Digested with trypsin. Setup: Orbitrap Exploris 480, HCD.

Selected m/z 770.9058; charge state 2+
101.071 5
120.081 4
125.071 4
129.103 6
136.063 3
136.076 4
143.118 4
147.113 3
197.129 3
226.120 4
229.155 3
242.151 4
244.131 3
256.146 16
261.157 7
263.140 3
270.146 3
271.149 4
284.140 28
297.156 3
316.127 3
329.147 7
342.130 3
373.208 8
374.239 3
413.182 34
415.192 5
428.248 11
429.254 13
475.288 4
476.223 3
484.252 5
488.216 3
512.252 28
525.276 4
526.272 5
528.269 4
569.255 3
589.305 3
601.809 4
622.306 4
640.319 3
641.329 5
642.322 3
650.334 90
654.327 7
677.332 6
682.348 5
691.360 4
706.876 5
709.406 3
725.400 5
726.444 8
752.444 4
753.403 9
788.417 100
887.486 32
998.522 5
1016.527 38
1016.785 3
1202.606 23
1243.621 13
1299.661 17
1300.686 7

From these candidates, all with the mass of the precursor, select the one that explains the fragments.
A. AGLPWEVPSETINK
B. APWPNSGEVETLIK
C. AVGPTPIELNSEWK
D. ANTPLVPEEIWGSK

Choice A, AGLPWEVPSETINK. Looking at matched b and y ions, we get 15 for A, 1 for B, 1 for C and 1 for D.

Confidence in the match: very strong, 99%
Peak annotations:
| m/z | ion |
|---|---|
| 101.07 | a2 |
| 129.10 | y1-H2O |
| 147.11 | y1 |
| 197.13 | int(VP) |
| 242.15 | b3 |
| 244.13 | y2-NH3 |
| 256.15 | int(PW-CO) |
| 261.16 | y2 |
| 284.14 | int(PW) |
| 316.13 | int(WE) |
| 374.24 | y3 |
| 413.18 | int(PWE) |
| 475.29 | y4 |
| 512.25 | int(PWEV) |
| 528.27 | int(PSETI) |
| 601.81 | y10(2+) |
| 641.33 | y11-H2O(2+) |
| 650.33 | y11(2+) |
| 654.33 | b6 |
| 691.36 | y6 |
| 706.88 | y12(2+) |
| 788.42 | y7 |
| 887.49 | y8 |
| 998.52 | y9-H2O |
| 1016.53 | y9 |
| 1202.61 | y10 |
| 1299.66 | y11 |